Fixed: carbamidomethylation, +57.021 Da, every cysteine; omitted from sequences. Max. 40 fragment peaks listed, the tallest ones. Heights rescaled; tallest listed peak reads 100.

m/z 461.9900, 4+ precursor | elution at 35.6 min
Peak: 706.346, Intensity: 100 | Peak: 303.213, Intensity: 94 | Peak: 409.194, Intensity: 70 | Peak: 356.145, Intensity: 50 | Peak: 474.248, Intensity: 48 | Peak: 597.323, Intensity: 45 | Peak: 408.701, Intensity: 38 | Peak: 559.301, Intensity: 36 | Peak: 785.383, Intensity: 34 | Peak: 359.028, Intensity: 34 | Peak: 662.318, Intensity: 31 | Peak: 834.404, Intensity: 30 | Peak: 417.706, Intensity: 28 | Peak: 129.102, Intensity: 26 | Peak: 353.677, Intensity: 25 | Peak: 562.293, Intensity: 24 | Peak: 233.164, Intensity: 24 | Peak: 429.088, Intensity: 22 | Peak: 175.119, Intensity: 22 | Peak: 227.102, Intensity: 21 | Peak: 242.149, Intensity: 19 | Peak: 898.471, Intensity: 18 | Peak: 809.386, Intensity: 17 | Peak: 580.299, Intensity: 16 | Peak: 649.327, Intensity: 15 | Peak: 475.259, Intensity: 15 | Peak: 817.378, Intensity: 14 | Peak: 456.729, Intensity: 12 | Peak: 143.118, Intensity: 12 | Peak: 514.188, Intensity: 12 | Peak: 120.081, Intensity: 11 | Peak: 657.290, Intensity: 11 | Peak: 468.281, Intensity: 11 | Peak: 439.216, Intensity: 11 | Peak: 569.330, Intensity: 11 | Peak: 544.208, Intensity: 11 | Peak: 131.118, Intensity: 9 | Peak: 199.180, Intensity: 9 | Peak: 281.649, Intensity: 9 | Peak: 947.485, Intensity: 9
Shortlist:
  KLPEEMGLLQGSSGDKR	90%
Modified residues: none
Molecular formula: C77H133N23O27S
Error: -8.3 ppm
Backbone bonds with an ion: 12 of 16
Precursor neutral mass: 1843.931 Da
Order not shown by the fragments: K1-E4, G14-D15
Interpreted peaks:
Peak: 706.346, Intensity: 100 (y7) | Peak: 303.213, Intensity: 94 (y2) | Peak: 409.194, Intensity: 70 (y8-NH3++) | Peak: 356.145, Intensity: 50 (internal PEE) | Peak: 474.248, Intensity: 48 (y9++) | Peak: 597.323, Intensity: 45 (b5) | Peak: 408.701, Intensity: 38 (y8-H2O++) | Peak: 559.301, Intensity: 36 (y11++) | Peak: 785.383, Intensity: 34 (b7) | Peak: 359.028, Intensity: 34 (unassigned) | Peak: 662.318, Intensity: 31 (unassigned) | Peak: 834.404, Intensity: 30 (y8) | Peak: 417.706, Intensity: 28 (y8++) | Peak: 129.102, Intensity: 26 (unassigned) | Peak: 353.677, Intensity: 25 (y7++) | Peak: 562.293, Intensity: 24 (y5) | Peak: 233.164, Intensity: 24 (unassigned) | Peak: 429.088, Intensity: 22 (unassigned) | Peak: 175.119, Intensity: 22 (y1) | Peak: 227.102, Intensity: 21 (internal PE) | Peak: 242.149, Intensity: 19 (internal LQ) | Peak: 898.471, Intensity: 18 (b8) | Peak: 809.386, Intensity: 17 (unassigned) | Peak: 580.299, Intensity: 16 (b5-NH3) | Peak: 649.327, Intensity: 15 (y6) | Peak: 475.259, Intensity: 15 (y4) | Peak: 817.378, Intensity: 14 (y8-NH3) | Peak: 456.729, Intensity: 12 (unassigned) | Peak: 143.118, Intensity: 12 (unassigned) | Peak: 514.188, Intensity: 12 (unassigned) | Peak: 120.081, Intensity: 11 (unassigned) | Peak: 657.290, Intensity: 11 (internal PEEMGL) | Peak: 468.281, Intensity: 11 (b4) | Peak: 439.216, Intensity: 11 (unassigned) | Peak: 569.330, Intensity: 11 (a5) | Peak: 544.208, Intensity: 11 (internal PEEMG) | Peak: 131.118, Intensity: 9 (unassigned) | Peak: 199.180, Intensity: 9 (unassigned) | Peak: 281.649, Intensity: 9 (y5++) | Peak: 947.485, Intensity: 9 (y9)

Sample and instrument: Species of origin: Homo sapiens. Fragmentation by HCD.